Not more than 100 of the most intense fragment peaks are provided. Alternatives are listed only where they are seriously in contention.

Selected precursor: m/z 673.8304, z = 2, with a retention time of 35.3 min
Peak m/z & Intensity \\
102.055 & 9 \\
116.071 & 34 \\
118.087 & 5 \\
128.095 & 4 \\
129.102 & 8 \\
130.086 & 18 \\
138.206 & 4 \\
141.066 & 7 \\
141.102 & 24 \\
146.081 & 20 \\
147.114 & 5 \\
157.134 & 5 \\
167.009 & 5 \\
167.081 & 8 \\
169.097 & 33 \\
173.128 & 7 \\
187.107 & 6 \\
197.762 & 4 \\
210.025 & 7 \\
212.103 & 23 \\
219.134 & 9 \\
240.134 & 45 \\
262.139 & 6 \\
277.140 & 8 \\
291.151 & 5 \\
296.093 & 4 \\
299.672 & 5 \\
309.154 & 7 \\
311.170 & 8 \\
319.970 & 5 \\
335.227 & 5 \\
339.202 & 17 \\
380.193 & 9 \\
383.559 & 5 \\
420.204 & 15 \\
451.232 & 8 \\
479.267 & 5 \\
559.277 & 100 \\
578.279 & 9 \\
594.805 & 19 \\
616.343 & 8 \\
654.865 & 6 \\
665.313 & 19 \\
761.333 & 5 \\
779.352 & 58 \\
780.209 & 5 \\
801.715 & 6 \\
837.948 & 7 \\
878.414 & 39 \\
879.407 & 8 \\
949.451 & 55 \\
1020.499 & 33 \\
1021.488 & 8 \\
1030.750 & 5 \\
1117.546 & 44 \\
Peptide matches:
  ASAPAAVNSSASADK	99%
Elemental formula: C54H91N17O23
Precursor mass error: -0.8 ppm
Share of listed intensity explained: 73%
Cleavages seen: 11 of 14
Species: Homo sapiens
Neutral mass: 1345.646 Da
Stretches of unproven order: A1-S2, S10-A11, S12-A13
Ions assigned:
y1-H2O 129.102
y1-NH3 130.086
b2-H2O 141.066
AP-CO internal 141.102
y1 147.114
AP internal 169.097
b3-H2O 212.103
APA internal 240.134
y2 262.139
b4-H2O 309.154
APAA internal 311.170
PAAV internal 339.202
b5-H2O 380.193
y4 420.204
b6-H2O 451.232
y12²⁺ 559.277
y6 578.279
y13²⁺ 594.805
y7 665.313
y8-H2O 761.333
y8 779.352
y9 878.414
y10 949.451
y11 1020.499
y12 1117.546

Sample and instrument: This sample is of Homo sapiens origin. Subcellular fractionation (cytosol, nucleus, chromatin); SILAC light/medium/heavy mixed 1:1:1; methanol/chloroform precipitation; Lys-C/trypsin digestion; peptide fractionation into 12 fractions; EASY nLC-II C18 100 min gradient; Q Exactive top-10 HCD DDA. Sample details: material: cultured cells; method: SILAC triplex (light, medium, heavy), Q Exactive HCD DDA; mixed cell types: embryonic stem cells, embryonic stem cell-derived MSC, bone marrow-derived MSC; extract: chromatin-bound protein fraction; fraction: 6. Fragmentation used: HCD.